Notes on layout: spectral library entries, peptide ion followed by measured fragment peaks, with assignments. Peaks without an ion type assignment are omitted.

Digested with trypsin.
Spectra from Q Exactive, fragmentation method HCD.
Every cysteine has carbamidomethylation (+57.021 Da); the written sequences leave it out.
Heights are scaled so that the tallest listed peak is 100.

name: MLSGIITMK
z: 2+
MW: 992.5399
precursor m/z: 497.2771
MZ  Relative intensity  Ion
129.103  20  y1-18
130.086  10  y1-17
147.113  16  y1
173.130  3  int. LS-28
187.144  2  int. IT-28
197.129  5  int. IT-18
201.124  3  int. LS
215.139  8  int. IT
217.137  100  a2
240.134  2  int. LSG-18
245.131  10  b2
258.145  20  int. LSG
260.142  3  y2-18
278.153  12  y2
361.190  3  y3-18
371.230  8  int. LSGI
379.201  29  y3
385.246  2  int. GIIT
492.287  16  y4
605.368  3  y5
662.390  6  y6
731.415  3  y7-18
749.423  36  y7
862.509  7  y8
Confidence: 99%

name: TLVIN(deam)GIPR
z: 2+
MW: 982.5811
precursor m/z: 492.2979
MZ  Relative intensity  Ion
143.118  10  int. GI-28
158.092  2  y1-17
171.113  2  int. GI
175.119  8  y1
183.149  2  int. IP-28
185.165  20  int. LV-28
187.144  100  a2
197.128  4  b2-18
201.123  84  int. IN(deam)-28
211.144  2  int. IP
213.160  6  int. LV
215.139  52  b2
229.119  13  int. IN(deam)
255.145  18  y2-17
272.172  13  y2
286.139  2  int. IN(deam)G
314.207  6  b3
385.209  3  int. VIN(deam)G
442.278  51  y4
557.305  23  y5
670.389  36  y6
769.456  33  y7
Confidence: 99%